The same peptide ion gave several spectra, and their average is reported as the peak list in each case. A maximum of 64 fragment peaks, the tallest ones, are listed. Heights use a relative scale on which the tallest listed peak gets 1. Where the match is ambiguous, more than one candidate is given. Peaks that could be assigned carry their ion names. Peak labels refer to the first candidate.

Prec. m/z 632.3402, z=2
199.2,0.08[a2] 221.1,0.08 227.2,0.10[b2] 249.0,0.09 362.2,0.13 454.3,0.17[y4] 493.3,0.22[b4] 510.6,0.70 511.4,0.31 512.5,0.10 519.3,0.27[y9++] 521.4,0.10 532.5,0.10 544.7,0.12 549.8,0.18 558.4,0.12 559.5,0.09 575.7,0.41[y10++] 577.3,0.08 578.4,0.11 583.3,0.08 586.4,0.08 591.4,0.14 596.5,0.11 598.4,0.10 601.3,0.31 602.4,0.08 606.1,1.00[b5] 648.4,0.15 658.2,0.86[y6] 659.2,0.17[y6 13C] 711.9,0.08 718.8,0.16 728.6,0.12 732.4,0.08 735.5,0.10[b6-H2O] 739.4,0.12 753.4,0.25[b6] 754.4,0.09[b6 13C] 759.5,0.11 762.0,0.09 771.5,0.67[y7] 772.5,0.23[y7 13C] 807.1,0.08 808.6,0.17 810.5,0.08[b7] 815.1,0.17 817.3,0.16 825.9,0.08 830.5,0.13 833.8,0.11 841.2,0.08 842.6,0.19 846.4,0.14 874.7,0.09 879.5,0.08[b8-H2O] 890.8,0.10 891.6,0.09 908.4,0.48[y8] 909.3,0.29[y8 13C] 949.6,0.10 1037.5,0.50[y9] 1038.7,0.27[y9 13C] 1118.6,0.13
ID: ILEHLFGSYGK
ID confidence: 99%
PTMs: none
Share of listed intensity explained: 52%
Backbone bonds with an ion: 7 of 10
Protein: U1 small nuclear ribonucleoprotein usp102 (usp102, O74968)
Residues: 45-55
Taxon: Schizosaccharomyces pombe

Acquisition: Species: Schizosaccharomyces pombe. The peptide ions were fragmented by CID. Low-resolution MS/MS; allow 0.5 m/z on fragment masses.